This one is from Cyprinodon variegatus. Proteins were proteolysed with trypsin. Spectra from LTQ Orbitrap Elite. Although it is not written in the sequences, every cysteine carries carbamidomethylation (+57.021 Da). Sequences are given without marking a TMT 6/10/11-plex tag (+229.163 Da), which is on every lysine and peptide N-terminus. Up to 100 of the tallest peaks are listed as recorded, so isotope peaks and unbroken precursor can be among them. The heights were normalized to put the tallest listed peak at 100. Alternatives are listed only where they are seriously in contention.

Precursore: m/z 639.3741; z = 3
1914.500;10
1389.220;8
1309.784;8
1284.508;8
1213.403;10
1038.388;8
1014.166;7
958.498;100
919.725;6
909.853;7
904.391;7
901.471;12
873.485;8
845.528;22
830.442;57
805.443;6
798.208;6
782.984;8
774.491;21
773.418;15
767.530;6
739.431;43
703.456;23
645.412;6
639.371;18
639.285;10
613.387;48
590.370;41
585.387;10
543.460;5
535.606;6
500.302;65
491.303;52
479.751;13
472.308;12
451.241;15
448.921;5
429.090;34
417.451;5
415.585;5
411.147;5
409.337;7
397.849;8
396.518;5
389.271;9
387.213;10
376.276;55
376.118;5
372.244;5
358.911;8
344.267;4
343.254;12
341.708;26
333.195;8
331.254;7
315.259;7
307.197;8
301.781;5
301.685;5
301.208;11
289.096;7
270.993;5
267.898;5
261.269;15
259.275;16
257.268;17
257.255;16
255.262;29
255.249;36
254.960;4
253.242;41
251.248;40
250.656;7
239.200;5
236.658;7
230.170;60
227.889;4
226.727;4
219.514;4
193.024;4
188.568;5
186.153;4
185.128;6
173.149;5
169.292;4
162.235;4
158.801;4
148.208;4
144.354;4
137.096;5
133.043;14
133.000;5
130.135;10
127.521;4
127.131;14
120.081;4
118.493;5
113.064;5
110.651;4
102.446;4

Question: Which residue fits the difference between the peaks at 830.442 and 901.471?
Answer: With a residue mass of 71.037, alanine (A) matches the gap of 71.029.

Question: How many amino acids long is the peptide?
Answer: A total of 15 residues.

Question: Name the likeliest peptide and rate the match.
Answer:
- AAQLCGAGLAALVDK, 0.99

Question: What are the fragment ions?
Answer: reporter ion 127.131 | reporter ion 130.135 | imm. C(cam) 133.043 | tag ion 230.170 | internal CGA 289.096 | b1 301.208 | b2 372.244 | y1 376.276 | a3 472.308 | y2 491.303 | b3 500.302 | y3 590.370 | b4 613.387 | p+++ 639.371 | y4 703.456 | b5 773.418 | y5 774.491 | b6 830.442 | y6 845.528 | a7 873.485 | b7 901.471 | b8 958.498

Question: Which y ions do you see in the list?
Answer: y1, y2, y3, y4, y5 and y6.

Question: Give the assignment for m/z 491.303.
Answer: The annotation at m/z 491.303 is y2, which stands for the last 2 residues (DK), charge 1+.